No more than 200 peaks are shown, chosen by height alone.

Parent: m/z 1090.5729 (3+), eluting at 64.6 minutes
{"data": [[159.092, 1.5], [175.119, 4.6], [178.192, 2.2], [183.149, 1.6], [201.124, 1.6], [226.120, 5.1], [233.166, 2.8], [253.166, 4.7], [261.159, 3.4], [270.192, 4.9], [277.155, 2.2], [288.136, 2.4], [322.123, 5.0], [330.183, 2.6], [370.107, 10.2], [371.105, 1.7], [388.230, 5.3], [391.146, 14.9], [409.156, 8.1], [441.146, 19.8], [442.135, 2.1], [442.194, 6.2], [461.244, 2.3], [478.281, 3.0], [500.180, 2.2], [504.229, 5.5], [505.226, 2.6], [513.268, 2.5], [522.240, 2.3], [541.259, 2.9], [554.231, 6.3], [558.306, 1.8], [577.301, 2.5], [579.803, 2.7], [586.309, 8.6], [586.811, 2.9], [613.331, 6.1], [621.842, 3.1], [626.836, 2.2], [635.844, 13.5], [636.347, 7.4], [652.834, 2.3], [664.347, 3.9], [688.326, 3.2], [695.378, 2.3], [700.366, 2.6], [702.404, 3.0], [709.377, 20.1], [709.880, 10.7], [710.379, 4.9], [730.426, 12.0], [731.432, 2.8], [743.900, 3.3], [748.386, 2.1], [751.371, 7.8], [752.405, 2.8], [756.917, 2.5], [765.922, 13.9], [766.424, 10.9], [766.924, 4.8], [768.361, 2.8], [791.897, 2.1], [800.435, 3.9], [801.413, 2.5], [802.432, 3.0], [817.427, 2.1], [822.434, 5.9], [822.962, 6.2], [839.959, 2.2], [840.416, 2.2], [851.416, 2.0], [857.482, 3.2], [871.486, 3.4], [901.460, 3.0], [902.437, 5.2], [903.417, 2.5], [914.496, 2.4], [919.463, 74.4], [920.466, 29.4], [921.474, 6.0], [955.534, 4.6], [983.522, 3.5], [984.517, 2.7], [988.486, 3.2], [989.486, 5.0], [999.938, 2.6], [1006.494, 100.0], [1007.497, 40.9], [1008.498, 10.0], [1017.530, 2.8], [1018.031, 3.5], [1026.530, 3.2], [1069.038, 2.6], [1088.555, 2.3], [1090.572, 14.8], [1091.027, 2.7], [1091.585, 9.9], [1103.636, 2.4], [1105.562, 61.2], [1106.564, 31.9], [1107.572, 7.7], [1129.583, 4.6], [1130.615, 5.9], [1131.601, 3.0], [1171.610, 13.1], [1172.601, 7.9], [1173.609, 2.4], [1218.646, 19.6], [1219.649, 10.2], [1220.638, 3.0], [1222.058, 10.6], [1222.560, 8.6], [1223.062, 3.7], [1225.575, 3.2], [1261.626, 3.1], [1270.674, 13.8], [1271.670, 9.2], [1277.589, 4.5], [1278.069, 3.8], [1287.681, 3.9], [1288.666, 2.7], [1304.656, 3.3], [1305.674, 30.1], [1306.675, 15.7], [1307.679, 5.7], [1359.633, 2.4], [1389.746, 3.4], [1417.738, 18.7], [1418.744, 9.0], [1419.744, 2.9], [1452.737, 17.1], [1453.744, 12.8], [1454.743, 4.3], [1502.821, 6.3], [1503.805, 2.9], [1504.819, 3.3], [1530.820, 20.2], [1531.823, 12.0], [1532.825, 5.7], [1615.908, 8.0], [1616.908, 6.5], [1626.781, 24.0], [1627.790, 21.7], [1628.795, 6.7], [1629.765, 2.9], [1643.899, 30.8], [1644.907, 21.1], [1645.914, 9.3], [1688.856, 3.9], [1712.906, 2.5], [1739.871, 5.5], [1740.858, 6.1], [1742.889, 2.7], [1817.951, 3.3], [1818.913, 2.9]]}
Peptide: LRPLSYPQTDVFLIC(pam)FSLVSPASFENVR (confidence 90%)
Modified residues: propionamide on C15
Molecular formula: C151H233N37O42S
Calculated mass: 3268.6955 Da
Bond coverage: 18 of 27
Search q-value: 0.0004
Observed mass: 3268.697 Da
Order taken from the database: L1-R2, P3-Y6, P7-Q8, T9-D10, P21-A22, F24-E25, N26-V27
Identified fragments:
- 175.119: y_1
- 388.230: y_3
- 664.347: y_5
- 751.371: y_6
- 919.463: y_8
- 1006.494: y_9
- 1105.562: y_10
- 1218.646: y_11
- 1305.674: y_12
- 1452.737: y_13
- 1626.781: y_14
- 1739.871: y_15
- 270.192: b_2
- 730.426: b_6
- 955.534: b_8
- 1171.610: b_10
- 586.309: b_10^2
- 1270.674: b_11
- 635.844: b_11^2
- 1417.738: b_12
- 709.377: b_12^2
- 1530.820: b_13
- 765.922: b_13^2
- 1643.899: b_14
- 1817.951: b_15
- 1026.530: b_17^2
- 901.460: y_8-H2O
- 902.437: y_8-NH3
- 988.486: y_9-H2O
- 1287.681: y_12-H2O
- 1288.666: y_12-NH3
- 1261.626: y_22-H2O^2
- 253.166: b_2-NH3
- 577.301: b_10-H2O^2
- 626.836: b_11-H2O^2
- 700.366: b_12-H2O^2
- 756.917: b_13-H2O^2
- 1017.530: b_17-H2O^2
- 1389.746: a_12
- 1615.908: a_14
- 1090.572: precursor^3
- 201.124: int LS
- 226.120: int PQ
- 233.166: int FL-CO
- 261.159: int FL
- 288.136: int IC(pam)
- 322.123: int C(pam)F
- 391.146: int C(pam)FS-H2O
- 409.156: int C(pam)FS
- 442.194: int PQTD
- 522.240: int IC(pam)FS
- 541.259: int PQTDV
- 688.326: int PQTDVF
- 586.811: b_10^2 M+1
- 636.347: b_11^2 M+1
- 709.880: b_12^2 M+1
- 710.379: b_12^2 M+2
- 731.432: b_6 M+1
- 766.424: b_13^2 M+1
- 766.924: b_13^2 M+2
- 920.466: y_8 M+1
- 921.474: y_8 M+2
- 1007.497: y_9 M+1
- 1008.498: y_9 M+2
- 1018.031: b_17-H2O^2 M+1
- 1106.564: y_10 M+1
- 1107.572: y_10 M+2
- 1219.649: y_11 M+1
- 1271.670: b_11 M+1
- 1306.675: y_12 M+1
- 1307.679: y_12 M+2
- 1418.744: b_12 M+1
- 1419.744: b_12 M+2
- 1453.744: y_13 M+1
- 1454.743: y_13 M+2
- 1531.823: b_13 M+1
- 1532.825: b_13 M+2
- 1616.908: a_14 M+1
- 1627.790: y_14 M+1
- 1628.795: y_14 M+2
- 1644.907: b_14 M+1
- 1645.914: b_14 M+2

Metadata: The specimen is from Homo sapiens. The digestion used trypsin. Fragmentation by HCD; spectra measured on Orbitrap Fusion Lumos.